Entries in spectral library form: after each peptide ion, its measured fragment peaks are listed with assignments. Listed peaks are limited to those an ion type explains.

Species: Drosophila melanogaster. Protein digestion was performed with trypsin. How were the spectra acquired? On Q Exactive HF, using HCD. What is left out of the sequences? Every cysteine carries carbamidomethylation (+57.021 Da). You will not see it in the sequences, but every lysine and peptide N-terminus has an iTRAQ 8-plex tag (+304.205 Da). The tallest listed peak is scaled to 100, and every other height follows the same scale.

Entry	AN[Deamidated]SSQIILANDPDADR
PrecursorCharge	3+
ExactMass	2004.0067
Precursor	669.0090
           MZ    norm. int.           Ion
-----------------------------------------
      101.070            27    immonium Q
      112.086            13 immonium R-NH3
      158.091            18        y1-NH3
      175.117           100            y1
      305.205            29    intact tag
      348.248            14            a1
      361.179            22            y3
      376.243            21            b1
      491.268            17            b2
      573.256            49            y5
      578.299             6            b3
      793.387            32            b5
      802.312             5            y7
      873.358             6            y8
      906.468            16            b6
      986.437             5            y9
ID confidence: near certain, 99%

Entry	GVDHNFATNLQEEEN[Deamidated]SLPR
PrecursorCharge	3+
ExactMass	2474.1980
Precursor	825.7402
           MZ    norm. int.           Ion
-----------------------------------------
      101.070            21    immonium Q
      102.054            27    immonium E
      110.070            80    immonium H
      112.086             5 immonium R-NH3
      175.117            38            y1
      255.143            26        y2-NH3
      272.168            31            y2
      357.193            28          b4++
      362.227            14            b1
      414.212            62          b5++
      461.297             7            b2
      472.281           100            y4
      487.746            24          b6++
      564.781             7      b8-H2O++
      576.317            51            b3
      587.308            20            y5
      622.299             5      b9-NH3++
      713.374            20            b4
      716.351            14            y6
      845.380             7            y7
      974.435             8            y8
     1102.490             7            y9
ID confidence: near certain, 99%